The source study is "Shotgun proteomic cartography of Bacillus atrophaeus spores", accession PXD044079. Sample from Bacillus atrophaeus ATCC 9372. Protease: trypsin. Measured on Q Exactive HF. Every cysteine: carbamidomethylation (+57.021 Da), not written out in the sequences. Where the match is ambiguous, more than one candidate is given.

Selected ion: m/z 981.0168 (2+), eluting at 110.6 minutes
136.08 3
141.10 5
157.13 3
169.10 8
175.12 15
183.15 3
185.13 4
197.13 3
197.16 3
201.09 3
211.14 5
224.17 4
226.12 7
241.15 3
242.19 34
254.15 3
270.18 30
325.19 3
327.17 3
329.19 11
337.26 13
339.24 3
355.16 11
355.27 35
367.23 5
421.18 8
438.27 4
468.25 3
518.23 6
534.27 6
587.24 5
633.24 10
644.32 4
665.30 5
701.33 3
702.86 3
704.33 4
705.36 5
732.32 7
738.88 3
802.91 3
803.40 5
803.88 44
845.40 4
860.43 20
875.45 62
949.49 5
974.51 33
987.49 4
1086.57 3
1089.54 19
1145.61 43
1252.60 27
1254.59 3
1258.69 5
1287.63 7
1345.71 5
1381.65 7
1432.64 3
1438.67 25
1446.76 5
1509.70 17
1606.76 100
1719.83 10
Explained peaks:
- Y immonium, 136.08
- int PA-CO, 141.10
- int PA, 169.10
- y1, 175.12
- int LP-CO, 183.15
- int VP, 197.13
- int LP, 211.14
- b2-H2O, 224.17
- int PAG, 226.12
- b2, 242.19
- b3-H2O, 337.26
- int KLP, 339.24
- int PAGE, 355.16
- b3, 355.27
- y3, 421.18
- int PAGEY, 518.23
- y4, 534.27
- y5, 665.30
- y14++, 803.88
- y15++, 860.43
- y7, 875.45
- y8, 974.51
- b10, 1086.57
- y9, 1089.54
- y10, 1252.60
- y11, 1381.65
- y12, 1438.67
- y13, 1509.70
- y14, 1606.76
- y15, 1719.83
Match: LKLPAGEYDVPLMIMDR, very strong
Mods: none | Intensity explained: 72% | Bonds covered: 13 of 16 | Precursor neutral mass: 1960.019 Da